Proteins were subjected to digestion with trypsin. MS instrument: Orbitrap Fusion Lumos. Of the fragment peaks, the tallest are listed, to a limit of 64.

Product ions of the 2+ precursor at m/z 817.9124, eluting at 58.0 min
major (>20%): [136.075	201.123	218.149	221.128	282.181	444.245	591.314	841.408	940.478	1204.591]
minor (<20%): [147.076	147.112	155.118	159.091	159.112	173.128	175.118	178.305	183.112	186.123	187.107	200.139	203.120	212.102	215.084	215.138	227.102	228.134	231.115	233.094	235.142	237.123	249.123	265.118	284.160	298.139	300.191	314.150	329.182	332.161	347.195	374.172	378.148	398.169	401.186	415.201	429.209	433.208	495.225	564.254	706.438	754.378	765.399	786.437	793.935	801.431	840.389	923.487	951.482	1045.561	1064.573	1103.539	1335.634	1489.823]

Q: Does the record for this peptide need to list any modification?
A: No reportable modification.

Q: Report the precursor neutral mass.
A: 1633.810 Da, which is the difference m/z − 1.00728 multiplied by 2.

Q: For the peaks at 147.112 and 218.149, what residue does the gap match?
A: Peak-to-peak difference 71.037; matches alanine (A), residue mass 71.037.

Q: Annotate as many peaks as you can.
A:
y1 +K 147.112
y2 +A 218.149
y3 +E 347.195
y4 +P 444.245
y5 +F 591.314
y6 +Y 754.378
y7 +S 841.408
y8 +V 940.478
y9 +Y 1103.539
y10 +T 1204.591
y11 +M 1335.634
b2 +LS 201.123
b3 +V 300.191
y2-H2O 200.139
y3-H2O 329.182
b2-H2O 183.112
b3-H2O 282.181
a2 173.128
int SV-CO 159.112
int SV 187.107
int VM-CO 203.120
int MT-H2O 215.084
int PE 227.102
int VM 231.115
int MT 233.094
int TY-CO 237.123
int TY 265.118
int PEA 298.139
int VMT 332.161
int FPE 374.172
int SYF 398.169
int VMTY 495.225
immonium Y 136.075

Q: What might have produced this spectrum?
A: LSVMTYVSYFPEAK
P(correct): 99%

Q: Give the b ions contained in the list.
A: b2 and b3.

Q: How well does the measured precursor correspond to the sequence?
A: The m/z calculates to 817.9104, so the error is +2.5 ppm.

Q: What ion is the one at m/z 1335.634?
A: You are looking at y11 at m/z 1335.634, which corresponds to the last 11 residues (MTYVSYFPEAK), charge 1+.

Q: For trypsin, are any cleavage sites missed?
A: The peptide contains none.